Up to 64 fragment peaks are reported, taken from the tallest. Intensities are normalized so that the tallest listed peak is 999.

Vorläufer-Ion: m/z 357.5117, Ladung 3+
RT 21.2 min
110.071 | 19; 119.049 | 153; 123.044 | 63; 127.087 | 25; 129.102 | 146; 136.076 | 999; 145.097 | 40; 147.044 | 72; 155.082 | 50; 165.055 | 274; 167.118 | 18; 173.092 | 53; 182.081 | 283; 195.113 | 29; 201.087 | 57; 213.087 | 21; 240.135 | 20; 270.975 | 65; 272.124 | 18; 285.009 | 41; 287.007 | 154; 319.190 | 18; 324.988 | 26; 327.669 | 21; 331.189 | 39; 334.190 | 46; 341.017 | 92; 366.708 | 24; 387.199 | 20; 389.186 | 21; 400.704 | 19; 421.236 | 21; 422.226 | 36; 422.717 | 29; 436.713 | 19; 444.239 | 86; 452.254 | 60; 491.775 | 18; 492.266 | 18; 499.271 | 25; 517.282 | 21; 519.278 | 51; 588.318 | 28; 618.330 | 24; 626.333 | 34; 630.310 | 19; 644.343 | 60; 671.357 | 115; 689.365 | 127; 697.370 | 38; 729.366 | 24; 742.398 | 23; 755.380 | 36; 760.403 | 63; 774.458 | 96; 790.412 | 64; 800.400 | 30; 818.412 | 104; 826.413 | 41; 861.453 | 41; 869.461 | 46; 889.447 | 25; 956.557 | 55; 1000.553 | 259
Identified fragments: Y immonium 136.076; y1 182.081; b6 689.365; b6-18 671.357; b7 818.412; a7 790.412; a8 861.453; b7-18 800.400; b8 889.447; b4-18 499.271; b5 618.330; b4 517.282; int MKE 389.186; b7-18(2+) 400.704; b8-17(2+) 436.713; int AEA 272.124
Suggested sequence: KMKETAEAY [99%]
Theoretical neutral mass: 1069.5114 Da
Precursor mass error: +1.7 ppm
Explained intensity: 42%
Bonds covered: 5 of 8
Measured neutral mass: 1069.513 Da

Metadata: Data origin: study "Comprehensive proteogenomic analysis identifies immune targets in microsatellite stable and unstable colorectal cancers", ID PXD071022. Species: Homo sapiens. Sample conditions: material: primary tumor tissue (colon); clinical group: mucinous adenocarcinoma; extract: HLA class I peptides (W6/32 immunoprecipitation). The spectra come from peptides that were not subjected to protease digestion. MS instrument: Orbitrap Ascend.